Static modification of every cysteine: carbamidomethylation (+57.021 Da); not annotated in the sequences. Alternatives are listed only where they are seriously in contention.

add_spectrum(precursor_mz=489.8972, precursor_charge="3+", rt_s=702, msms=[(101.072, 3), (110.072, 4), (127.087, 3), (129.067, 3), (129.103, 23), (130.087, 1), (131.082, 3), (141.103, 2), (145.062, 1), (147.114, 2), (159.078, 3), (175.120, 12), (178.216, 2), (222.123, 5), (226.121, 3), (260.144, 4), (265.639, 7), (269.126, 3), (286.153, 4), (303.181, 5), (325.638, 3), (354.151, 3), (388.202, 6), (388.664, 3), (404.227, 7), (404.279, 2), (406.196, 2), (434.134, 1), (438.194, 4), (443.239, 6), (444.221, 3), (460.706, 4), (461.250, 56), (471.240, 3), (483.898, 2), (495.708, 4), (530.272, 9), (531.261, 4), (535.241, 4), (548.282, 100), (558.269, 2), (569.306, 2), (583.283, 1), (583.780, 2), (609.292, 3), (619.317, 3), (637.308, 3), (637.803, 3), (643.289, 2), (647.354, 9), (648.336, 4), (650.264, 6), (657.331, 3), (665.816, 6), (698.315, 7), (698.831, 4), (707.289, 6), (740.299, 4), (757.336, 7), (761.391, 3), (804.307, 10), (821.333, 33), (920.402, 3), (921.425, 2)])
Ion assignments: 101.072 (Q immonium), 131.082 (internal-GT-CO), 145.062 (internal-SG), 159.078 (internal-GT), 175.120 (y1), 222.123 (y4-H2O 2+), 260.144 (b2), 265.639 (y5-H2O 2+), 286.153 (y2-NH3), 303.181 (y2), 325.638 (b5 2+), 354.151 (b6 2+), 388.202 (b3), 404.227 (y3), 434.134 (internal-M[Oxidation]DGN), 443.239 (y4-H2O), 444.221 (y4-NH3), 460.706 (b8 2+), 461.250 (y4), 471.240 (b4-CH4SO), 483.898 (precursor-H2O 3+), 495.708 (b9-NH3 2+), 530.272 (y5-H2O), 531.261 (y5-NH3), 535.241 (b4), 548.282 (y5), 643.289 (b6-CH4SO), 647.354 (y6), 650.264 (b5), 707.289 (b6), 757.336 (b7-CH4SO), 761.391 (y7), 804.307 (b7-NH3), 821.333 (b7), 920.402 (b8)
Call: KMQM[Oxidation]DGNVSGTQR, 0.98
Formula: C56H98N20O22S2
Calculated monoisotopic mass: 1466.6606 Da
Share of listed intensity explained: 77%
Bonds covered: 11 of 12
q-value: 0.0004
Measured neutral mass: 1466.670 Da
Residues whose order the peaks leave open: K1-M2

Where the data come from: Sample details: run type: standard; material: synthetic tryptic peptide pool. Which instrument and fragmentation? Orbitrap Fusion ETD and HCD. Origin: chemical peptide synthesis.